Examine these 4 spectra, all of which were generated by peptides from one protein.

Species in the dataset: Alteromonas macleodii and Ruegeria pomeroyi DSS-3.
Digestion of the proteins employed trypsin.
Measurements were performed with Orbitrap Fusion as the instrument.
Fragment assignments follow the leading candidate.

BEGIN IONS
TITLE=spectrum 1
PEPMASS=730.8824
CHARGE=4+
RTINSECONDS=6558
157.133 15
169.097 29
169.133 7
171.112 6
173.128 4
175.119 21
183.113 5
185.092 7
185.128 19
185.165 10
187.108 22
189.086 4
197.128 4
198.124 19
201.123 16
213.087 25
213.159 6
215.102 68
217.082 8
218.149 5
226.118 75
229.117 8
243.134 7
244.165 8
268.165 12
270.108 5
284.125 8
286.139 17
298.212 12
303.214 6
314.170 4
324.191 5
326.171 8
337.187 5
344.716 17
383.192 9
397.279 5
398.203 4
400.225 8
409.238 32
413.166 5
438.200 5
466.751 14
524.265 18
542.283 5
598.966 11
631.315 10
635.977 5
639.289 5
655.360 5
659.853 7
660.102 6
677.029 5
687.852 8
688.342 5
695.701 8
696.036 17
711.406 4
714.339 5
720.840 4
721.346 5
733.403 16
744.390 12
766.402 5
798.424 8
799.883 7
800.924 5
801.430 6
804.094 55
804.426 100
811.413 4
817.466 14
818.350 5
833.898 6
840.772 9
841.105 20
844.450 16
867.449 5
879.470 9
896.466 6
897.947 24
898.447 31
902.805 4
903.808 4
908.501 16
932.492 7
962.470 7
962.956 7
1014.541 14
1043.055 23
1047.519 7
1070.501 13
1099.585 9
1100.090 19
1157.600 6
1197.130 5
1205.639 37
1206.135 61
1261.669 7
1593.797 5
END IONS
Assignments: {"175.119": "y1 +R", "344.716": "y5(2+)", "817.466": "y6 +E", "409.238": "y6(2+)", "932.492": "y7 +D", "466.751": "y7(2+)", "1047.519": "y8 +D", "524.265": "y8(2+)", "631.315": "y10(2+) +VD", "687.852": "y11(2+) +L", "744.390": "y12(2+) +L", "844.450": "y14(2+) +SL", "908.501": "y15(2+) +K", "1014.541": "y17(2+) +PD", "1043.055": "y18(2+) +G", "695.701": "y18(3+)", "1099.585": "y19(2+) +I", "733.403": "y19(3+)", "1205.639": "y21(2+) +PD", "804.094": "y21(3+)", "902.805": "y24(3+) +APQ", "215.102": "b2 +VD", "286.139": "b3 +A", "383.192": "b4 +P", "400.225": "y6-H2O(2+)", "1197.130": "y21-NH3(2+)", "187.108": "a2", "268.165": "IGP internal", "270.108": "GPD internal", "284.125": "DAP internal", "326.171": "PDI internal", "398.203": "GPDK internal", "438.200": "PQPD internal", "696.036": "y18(3+) M+1", "804.426": "y21(3+) M+1", "1100.090": "y19(2+) M+1", "1206.135": "y21(2+) M+1"}
Call: VDAPQPDIGPDKSLLLVDDDEPFLRR
Confidence: confident
Not ruled out: none

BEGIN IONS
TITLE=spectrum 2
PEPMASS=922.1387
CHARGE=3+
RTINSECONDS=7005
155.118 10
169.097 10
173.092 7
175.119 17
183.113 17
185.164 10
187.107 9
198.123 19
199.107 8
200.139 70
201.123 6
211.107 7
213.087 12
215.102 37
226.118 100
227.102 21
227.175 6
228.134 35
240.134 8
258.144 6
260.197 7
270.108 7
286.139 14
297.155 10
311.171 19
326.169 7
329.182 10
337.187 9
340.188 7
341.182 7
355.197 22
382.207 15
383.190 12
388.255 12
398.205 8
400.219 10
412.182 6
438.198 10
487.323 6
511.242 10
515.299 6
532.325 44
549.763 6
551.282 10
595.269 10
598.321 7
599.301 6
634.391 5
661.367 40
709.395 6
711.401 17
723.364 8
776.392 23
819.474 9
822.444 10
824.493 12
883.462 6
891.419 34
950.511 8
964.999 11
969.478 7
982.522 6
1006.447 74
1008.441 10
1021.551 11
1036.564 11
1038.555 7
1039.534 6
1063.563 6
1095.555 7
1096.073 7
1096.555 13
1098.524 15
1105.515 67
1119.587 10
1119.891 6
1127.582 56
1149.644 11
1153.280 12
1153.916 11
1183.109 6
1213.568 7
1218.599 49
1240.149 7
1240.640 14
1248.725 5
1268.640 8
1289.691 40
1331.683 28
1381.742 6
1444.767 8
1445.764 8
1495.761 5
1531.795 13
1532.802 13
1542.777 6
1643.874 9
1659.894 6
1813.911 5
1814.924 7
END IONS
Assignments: {"175.119": "y1 +R", "532.325": "y4 +PFL", "661.367": "y5 +E", "776.392": "y6 +D", "891.419": "y7 +D", "1006.447": "y8 +D", "1218.599": "y10 +LV", "1331.683": "y11 +L", "1444.767": "y12 +L", "1531.795": "y13 +S", "964.999": "y17(2+)", "1021.551": "y18(2+) +I", "1127.582": "y20(2+) +PD", "1240.149": "y22(2+) +PQ", "215.102": "b2 +VD", "286.139": "b3 +A", "383.190": "b4 +P", "1105.515": "b11", "1659.894": "b16", "515.299": "y4-NH3", "1183.109": "y21-NH3(2+)", "187.107": "a2", "258.144": "a3", "355.197": "a4", "270.108": "GPD internal", "297.155": "APQ internal", "326.169": "PDI internal", "341.182": "PDK internal", "398.205": "GPDK internal", "412.182": "DAPQ internal", "438.198": "PQPD internal", "551.282": "PQPDI internal", "595.269": "PDIGPD internal", "1445.764": "y12 M+1", "1532.802": "y13 M+1"}
Call: VDAPQPDIGPDKSLLLVDDDEPFLR
Confidence: confident
Not ruled out: none
Likely interfering peptide: NLTAVGARPLATTDNLNFGNPEKPEIMGQFVGAIK (4+), giving b2 228.134, y2 260.197, b3 329.182, y4 388.255, b4 400.219, y5 487.323, y6 634.391, y8 819.474, y9 950.511, y12 1289.691, b14 1381.742, y15 1643.874

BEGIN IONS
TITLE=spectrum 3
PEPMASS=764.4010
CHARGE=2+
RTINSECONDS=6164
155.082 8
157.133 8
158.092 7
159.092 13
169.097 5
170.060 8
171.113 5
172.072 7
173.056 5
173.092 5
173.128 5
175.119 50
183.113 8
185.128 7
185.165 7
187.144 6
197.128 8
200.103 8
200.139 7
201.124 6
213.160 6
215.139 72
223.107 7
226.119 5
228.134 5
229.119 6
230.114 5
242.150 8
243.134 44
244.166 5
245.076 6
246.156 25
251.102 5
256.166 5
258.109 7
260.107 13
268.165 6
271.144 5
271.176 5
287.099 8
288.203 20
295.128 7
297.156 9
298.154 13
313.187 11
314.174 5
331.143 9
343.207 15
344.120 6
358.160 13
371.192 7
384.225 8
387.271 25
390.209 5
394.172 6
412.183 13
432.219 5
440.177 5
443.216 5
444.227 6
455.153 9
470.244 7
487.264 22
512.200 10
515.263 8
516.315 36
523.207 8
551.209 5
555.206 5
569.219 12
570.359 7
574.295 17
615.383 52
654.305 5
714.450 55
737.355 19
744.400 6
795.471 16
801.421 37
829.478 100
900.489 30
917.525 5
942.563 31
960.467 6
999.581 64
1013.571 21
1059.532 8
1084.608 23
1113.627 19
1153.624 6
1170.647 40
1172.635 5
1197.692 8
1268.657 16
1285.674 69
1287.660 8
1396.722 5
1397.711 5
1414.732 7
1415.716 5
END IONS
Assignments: {"175.119": "y1 +R", "288.203": "y2 +L", "387.271": "y3 +V", "516.315": "y4 +E", "615.383": "y5 +V", "714.450": "y6 +V", "829.478": "y7 +D", "942.563": "y8 +L", "999.581": "y9 +G", "1113.627": "y10 +N", "1170.647": "y11 +G", "1285.674": "y12 +D", "243.134": "b2 +LE", "358.160": "b3 +D", "158.092": "y1-NH3", "271.176": "y2-NH3", "1153.624": "y11-NH3", "1268.657": "y12-NH3", "512.200": "b5-NH3", "569.219": "b6-NH3", "215.139": "a2", "171.113": "GL internal", "172.072": "GN internal", "173.056": "DG internal", "185.165": "VL-CO internal", "201.124": "LD-CO internal", "213.160": "VL internal", "229.119": "LD internal", "245.076": "ED internal", "287.099": "DGN internal", "344.120": "DGNG internal", "443.216": "DVVE internal"}
Call: LEDGNGLDVVEVLR
Confidence: confident
Not ruled out: none

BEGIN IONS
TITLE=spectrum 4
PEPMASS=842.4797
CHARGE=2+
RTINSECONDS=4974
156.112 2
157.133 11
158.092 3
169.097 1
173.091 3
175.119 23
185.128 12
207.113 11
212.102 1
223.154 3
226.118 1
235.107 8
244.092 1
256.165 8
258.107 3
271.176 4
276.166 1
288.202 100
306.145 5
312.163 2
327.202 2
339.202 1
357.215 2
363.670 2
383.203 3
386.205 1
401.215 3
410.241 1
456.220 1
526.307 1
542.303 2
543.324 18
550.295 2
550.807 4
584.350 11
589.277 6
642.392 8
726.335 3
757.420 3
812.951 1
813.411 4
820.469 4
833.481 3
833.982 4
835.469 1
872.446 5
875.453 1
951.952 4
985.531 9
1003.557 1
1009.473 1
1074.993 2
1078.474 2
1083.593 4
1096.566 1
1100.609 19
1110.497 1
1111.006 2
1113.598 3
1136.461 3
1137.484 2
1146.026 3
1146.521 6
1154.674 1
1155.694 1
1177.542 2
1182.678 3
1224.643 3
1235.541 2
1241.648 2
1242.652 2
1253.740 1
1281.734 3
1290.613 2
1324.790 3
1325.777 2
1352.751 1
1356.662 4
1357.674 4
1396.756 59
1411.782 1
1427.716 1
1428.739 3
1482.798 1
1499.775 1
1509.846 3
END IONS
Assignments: {"175.119": "y1 +R", "288.202": "y2 +L", "835.469": "y7", "1003.557": "y9 +PA", "1100.609": "y10 +P", "550.807": "y10(2+)", "185.128": "b2 +AI", "256.165": "b3 +A", "357.215": "b4 +T", "584.350": "b6 +AR", "1083.593": "b11", "542.303": "b11(2+)", "1182.678": "b12 +V", "1281.734": "b13 +V", "1396.756": "b14 +D", "1509.846": "b15 +L", "158.092": "y1-NH3", "271.176": "y2-NH3", "386.205": "y3-NH3", "1411.782": "y13-NH3", "1482.798": "y14-NH3", "339.202": "b4-H2O", "410.241": "b5-H2O", "157.133": "a2", "1154.674": "a12", "1253.740": "a13", "833.481": "precursor-H2O(2+)", "169.097": "PA internal", "173.091": "AT internal", "207.113": "AY-CO internal", "235.107": "AY internal", "306.145": "AYA internal", "833.982": "precursor-H2O(2+) M+1"}
Call: AIATARPPAYAVVDLR
Confidence: confident
Not ruled out: none
Likely interfering peptide: AIAADQQLDDVPGTLR (2+), giving b4 327.202, y5 543.324, y6 642.392, y7 757.420, y8 872.446, y9 985.531, y11 1241.648, y13 1427.716

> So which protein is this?
Photosynthetic apparatus regulatory protein RegA (regA, A0A5C6, Ruegeria pomeroyi).

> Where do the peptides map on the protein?
VDAPQPDIGPDKSLLLVDDDEPFLR (2-26), VDAPQPDIGPDKSLLLVDDDEPFLRR (2-27), AIATARPPAYAVVDLR (50-65), LEDGNGLDVVEVLR (66-79).

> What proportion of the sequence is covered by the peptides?
The sequence coverage is 56 of 184 residues, equal to 30%.